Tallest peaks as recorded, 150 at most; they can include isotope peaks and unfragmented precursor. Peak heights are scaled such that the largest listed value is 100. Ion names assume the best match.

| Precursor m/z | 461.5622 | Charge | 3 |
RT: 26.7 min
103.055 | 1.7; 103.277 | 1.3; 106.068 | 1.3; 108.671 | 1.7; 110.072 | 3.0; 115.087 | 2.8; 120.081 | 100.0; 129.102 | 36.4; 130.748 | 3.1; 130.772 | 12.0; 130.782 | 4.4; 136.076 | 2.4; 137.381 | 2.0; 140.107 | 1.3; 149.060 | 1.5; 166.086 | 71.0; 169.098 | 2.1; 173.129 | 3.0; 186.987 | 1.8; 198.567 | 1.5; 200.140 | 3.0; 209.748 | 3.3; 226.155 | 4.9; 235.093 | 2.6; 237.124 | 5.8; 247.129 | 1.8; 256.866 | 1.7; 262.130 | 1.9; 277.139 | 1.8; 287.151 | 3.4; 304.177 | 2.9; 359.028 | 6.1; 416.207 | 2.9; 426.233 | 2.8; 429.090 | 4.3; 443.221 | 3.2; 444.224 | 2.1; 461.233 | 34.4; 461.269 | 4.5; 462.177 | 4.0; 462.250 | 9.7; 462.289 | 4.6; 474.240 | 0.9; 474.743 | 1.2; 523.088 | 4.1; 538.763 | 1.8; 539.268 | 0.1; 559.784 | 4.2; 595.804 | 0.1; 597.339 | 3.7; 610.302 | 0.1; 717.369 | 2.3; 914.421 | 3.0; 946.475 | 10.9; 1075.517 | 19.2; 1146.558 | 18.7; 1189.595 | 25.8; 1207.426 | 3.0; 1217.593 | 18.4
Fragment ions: 166.086 [y1 +F], 237.124 [y2 +A], 304.177 [b2 +FR], 597.339 [b4 +HR], 946.475 [b7 +HPD], 1075.517 [b8 +E], 1146.558 [b9 +A], 1217.593 [b10 +A], 287.151 [b2-NH3], 717.369 [b5-NH3], 1189.595 [a10], 110.072 [Imm-H], 120.081 [Imm-F]
Leading candidate: FRHRHPDEAAF
Confidence: 0.99
Other contenders: none
PTMs: none
Precursor mass error: +0.6 ppm
Explained intensity: 59%
Cleavages seen: 6 of 10
From protein: Fibrinogen alpha chain (FGA, P02671)
Protein positions: 509-519
Residues the ladder does not order: F1-R2, H3-R4, H5-D7

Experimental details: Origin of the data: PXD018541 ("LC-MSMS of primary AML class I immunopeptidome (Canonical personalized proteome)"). The sample derives from Homo sapiens. Experimental condition: material: leukemic blasts; clinical group: acute myeloid leukemia; extract: MHC class I peptides. Prep note: protease digestion skipped. MS instrument: Q Exactive HF.